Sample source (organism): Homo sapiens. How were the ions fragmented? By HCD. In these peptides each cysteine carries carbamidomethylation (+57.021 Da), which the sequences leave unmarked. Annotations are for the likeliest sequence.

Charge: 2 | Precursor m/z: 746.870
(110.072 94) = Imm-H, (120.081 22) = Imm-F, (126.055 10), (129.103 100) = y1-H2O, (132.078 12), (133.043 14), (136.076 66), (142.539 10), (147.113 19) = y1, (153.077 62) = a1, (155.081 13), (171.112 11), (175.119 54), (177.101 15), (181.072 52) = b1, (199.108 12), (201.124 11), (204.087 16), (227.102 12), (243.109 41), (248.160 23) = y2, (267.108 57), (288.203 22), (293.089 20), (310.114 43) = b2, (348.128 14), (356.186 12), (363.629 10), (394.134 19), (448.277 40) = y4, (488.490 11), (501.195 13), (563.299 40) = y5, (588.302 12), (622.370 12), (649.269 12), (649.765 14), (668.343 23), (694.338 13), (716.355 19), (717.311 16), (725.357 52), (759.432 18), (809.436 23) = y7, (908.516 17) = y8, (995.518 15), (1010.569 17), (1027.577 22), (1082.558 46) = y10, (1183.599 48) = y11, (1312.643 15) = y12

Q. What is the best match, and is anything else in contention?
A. (+43.01)-HETSSVFVDSLTK (confidence 0.99)